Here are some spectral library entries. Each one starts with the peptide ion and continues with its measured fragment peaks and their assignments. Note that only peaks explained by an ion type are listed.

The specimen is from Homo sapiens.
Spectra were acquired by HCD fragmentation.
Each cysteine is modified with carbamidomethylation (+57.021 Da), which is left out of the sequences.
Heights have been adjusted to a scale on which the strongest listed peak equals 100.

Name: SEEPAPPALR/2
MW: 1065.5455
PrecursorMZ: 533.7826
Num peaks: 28
141.103 11 int. PA-CO
169.098 12 int. PA
175.120 9 y1
189.088 38 a2
195.113 1 int. PP
199.072 4 b2-H2O
209.093 4 int. EP-H2O
217.083 52 b2
227.103 2 int. EP
241.082 3 int. EE-H2O
259.093 2 int. EE
266.151 2 int. PAP
277.178 60 y5++
288.204 3 y2
312.697 1 y6++
328.114 3 b3-H2O
346.126 6 b3
359.242 4 y3
361.223 6 y7++
379.236 3 int. PPAL
439.267 2 y4-NH3
456.295 32 y4
536.322 7 y5-NH3
553.348 62 y5
624.385 17 y6
721.438 100 y7
832.472 4 y8-H2O
850.479 7 y8
Reliability: 99%

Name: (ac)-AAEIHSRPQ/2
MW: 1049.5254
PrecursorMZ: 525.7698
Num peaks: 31
102.055 10 immonium E
110.071 17 immonium H
114.055 4 b1
147.076 3 y1
173.091 3 int. AE-CO
185.092 44 b2
201.087 28 int. AE
223.154 2 int. IH-CO
225.100 2 int. HS
244.128 13 y2
251.150 4 int. IH
286.141 6 a3
303.660 5 y5-H2O++
312.664 39 y5++
314.135 37 b3
369.206 17 y6++
381.200 5 int. HSR
400.230 6 y3
404.207 2 b7++
424.722 7 y7-H2O++
433.725 4 y7++
469.247 17 y8++
487.262 51 y4
516.763 5 prec-H2O++
564.276 3 b5
607.295 5 y5-NH3
624.320 100 y5
737.404 31 y6
807.407 4 b7
866.448 17 y7
937.493 5 y8
Reliability: 99%

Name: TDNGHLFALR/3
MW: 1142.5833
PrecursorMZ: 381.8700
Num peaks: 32
110.072 12 immonium H
120.081 8 immonium F
158.093 1 y1-NH3
167.093 1 int. GH-CO
175.119 11 y1
189.087 18 a2
195.088 5 int. GH
199.071 5 b2-H2O
217.082 16 b2
230.078 2 int. DN
251.150 2 int. HL
263.107 2 b5++
288.202 5 y2
309.130 10 int. NGH
359.239 22 y3
375.865 10 prec-H2O+++
376.194 8 prec-NH3+++
378.730 31 y6++
407.241 16 y7++
422.214 2 int. NGHL
424.157 8 int. DNGH
455.749 17 y8-NH3++
464.262 74 y8++
497.212 4 a5
506.310 59 y4
512.769 13 y9-H2O++
513.264 24 y9-NH3++
521.776 100 y9++
525.204 2 b5
619.393 44 y5
756.455 8 y6
813.470 5 y7
Reliability: 99%

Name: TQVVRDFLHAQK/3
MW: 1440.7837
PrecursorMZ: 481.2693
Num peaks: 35
110.072 76 immonium H
120.081 23 immonium F
129.103 41 y1-H2O
130.087 22 y1-NH3
147.114 32 y1
200.104 12 int. AQ
209.104 22 int. HA
212.104 23 b2-H2O
230.114 71 b2
242.138 14 y4++
251.152 11 int. LH
257.163 23 y2-H2O
258.146 35 y2-NH3
275.173 19 y2
311.172 12 b3-H2O
329.184 10 b3
337.164 12 int. HAQ
346.210 45 y3
398.221 3 int. FLH
465.262 4 y4-H2O
483.269 31 y4
507.779 8 y8++
548.802 14 b9++
557.313 27 y9++
597.843 4 y10-H2O++
598.331 24 y10-NH3++
606.850 100 y10++
662.369 19 y11-NH3++
670.873 16 y11++
699.379 19 b6
743.417 5 y6
818.456 4 a7
846.448 4 b7
931.539 14 a8
959.536 26 b8
Reliability: 99%